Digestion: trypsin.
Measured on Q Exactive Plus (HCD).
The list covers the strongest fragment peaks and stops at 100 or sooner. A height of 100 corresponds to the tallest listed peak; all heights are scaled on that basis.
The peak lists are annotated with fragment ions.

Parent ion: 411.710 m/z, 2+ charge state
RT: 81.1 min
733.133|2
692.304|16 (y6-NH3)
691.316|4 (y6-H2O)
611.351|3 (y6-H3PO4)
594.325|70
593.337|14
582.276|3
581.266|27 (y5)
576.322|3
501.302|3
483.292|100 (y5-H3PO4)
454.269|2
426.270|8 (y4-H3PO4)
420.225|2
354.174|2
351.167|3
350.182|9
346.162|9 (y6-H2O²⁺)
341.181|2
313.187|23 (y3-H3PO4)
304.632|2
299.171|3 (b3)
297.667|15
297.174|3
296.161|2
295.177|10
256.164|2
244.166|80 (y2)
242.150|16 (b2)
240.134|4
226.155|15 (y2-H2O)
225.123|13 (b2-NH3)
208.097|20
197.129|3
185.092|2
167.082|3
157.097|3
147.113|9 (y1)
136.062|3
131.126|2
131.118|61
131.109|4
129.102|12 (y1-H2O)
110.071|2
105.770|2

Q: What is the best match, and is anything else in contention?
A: LQGIS(ph)PK
Probability: 99%
Competing matches: none

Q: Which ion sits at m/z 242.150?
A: Peak m/z 242.150 -> b2: the first 2 residues (LQ), charge 1+.

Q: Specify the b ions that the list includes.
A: b2 and b3.